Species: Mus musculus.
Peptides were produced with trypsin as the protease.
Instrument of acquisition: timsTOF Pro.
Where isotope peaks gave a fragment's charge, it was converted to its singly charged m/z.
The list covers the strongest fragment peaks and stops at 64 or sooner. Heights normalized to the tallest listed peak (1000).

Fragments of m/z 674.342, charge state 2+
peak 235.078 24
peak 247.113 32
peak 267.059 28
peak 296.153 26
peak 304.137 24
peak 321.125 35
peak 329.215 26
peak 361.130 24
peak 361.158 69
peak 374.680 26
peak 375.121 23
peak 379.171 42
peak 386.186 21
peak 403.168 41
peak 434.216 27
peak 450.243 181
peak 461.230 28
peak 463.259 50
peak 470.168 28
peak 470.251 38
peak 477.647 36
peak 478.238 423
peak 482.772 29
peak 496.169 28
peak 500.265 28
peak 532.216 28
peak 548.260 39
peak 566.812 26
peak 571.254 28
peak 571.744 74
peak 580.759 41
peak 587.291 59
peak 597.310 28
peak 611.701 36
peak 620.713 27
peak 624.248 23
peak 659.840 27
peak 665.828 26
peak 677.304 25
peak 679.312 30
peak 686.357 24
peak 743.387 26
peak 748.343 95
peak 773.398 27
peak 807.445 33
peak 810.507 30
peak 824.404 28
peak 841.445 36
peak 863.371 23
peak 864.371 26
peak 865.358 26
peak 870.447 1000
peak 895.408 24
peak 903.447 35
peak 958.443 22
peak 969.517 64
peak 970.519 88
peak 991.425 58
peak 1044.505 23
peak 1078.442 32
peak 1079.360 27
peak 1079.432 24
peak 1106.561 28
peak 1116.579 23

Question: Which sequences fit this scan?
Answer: GPSHVPSVSPPMR
Assignment confidence: 99%

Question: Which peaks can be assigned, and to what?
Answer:
| m/z | ion |
|---|---|
| 500.265 | y4 |
| 587.291 | y5 |
| 686.357 | y6 |
| 773.398 | y7 |
| 870.447 | y8 |
| 969.517 | y9 |
| 1106.561 | y10 |
| 597.310 | y11++ |
| 379.171 | b4 |
| 478.238 | b5 |
| 386.186 | y3-NH3 |
| 361.158 | b4-H2O |
| 743.387 | b8-H2O |
| 450.243 | a5 |
| 665.828 | parent-NH3++ |

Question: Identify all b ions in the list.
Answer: b4 and b5.

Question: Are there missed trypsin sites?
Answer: None present.